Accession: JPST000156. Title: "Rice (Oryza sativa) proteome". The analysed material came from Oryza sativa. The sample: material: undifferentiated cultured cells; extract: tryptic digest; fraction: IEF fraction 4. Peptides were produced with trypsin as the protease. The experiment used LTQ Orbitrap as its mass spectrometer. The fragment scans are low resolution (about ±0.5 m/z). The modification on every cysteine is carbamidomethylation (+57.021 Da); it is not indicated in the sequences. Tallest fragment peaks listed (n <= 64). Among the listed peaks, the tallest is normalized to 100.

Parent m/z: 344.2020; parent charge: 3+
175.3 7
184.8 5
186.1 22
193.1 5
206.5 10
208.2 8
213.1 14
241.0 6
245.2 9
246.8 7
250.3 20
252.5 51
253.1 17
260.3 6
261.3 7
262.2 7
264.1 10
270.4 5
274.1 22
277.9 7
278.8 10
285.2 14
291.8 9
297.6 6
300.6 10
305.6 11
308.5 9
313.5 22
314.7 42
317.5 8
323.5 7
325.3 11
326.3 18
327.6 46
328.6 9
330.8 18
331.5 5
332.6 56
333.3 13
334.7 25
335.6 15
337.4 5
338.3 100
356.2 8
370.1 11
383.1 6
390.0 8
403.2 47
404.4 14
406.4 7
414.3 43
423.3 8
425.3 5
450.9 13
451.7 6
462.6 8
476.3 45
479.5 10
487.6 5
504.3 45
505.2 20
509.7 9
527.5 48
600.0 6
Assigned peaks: 274.1 is y2 +VR, 403.2 is y3 +E, 504.3 is y4 +T, 252.5 is y4(2+), 423.3 is y7(2+) +VEI, 186.1 is b2 +GK, 285.2 is b3 +V, 264.1 is b5(2+) +EI, 314.7 is b6(2+) +T, 414.3 is b4 or y7-H2O(2+), 338.3 is prec-H2O(3+), 404.4 is y3 M+1, 505.2 is y4 M+1
Match: GKVEITEVR (confident, 99%)
Mods: none | Molecular formula: C44H79N13O15 | Error: +2.2 ppm | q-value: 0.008 | Order not shown by the fragments: G1-K2, E4-I5, V8-R9